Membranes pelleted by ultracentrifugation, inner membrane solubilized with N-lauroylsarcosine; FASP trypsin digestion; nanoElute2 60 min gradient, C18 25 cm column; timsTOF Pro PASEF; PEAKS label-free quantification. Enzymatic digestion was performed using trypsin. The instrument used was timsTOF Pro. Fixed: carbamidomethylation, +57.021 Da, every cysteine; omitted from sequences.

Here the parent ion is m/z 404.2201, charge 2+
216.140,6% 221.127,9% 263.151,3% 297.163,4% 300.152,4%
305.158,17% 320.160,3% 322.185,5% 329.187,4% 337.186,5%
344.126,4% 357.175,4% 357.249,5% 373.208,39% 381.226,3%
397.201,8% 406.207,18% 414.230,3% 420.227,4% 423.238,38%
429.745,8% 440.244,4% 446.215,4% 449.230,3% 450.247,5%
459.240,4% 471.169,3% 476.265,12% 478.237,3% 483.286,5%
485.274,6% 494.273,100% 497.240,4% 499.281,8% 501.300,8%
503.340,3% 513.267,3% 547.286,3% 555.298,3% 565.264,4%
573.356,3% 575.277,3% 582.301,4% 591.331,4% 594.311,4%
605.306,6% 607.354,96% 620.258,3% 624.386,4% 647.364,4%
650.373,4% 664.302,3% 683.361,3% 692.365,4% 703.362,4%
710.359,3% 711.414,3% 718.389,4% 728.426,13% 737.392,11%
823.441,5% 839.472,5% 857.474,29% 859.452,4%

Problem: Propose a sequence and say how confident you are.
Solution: AEIATFR
Conf.: 95%

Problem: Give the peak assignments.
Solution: 305.158 y2-NH3 | 320.160 internal ATF | 322.185 y2 | 406.207 y3-NH3 | 423.238 y3 | 476.265 y4-H2O | 494.273 y4 | 607.354 y5 | 718.389 y6-H2O

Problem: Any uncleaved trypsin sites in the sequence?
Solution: There are none.

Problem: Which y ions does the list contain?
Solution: y2, y3, y4 and y5.

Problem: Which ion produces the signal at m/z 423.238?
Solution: Peak at m/z 423.238, assigned y3: the last 3 residues (TFR), charge 1+.

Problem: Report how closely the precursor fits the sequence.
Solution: The error is -3.7 ppm relative to the theoretical m/z of 404.2216.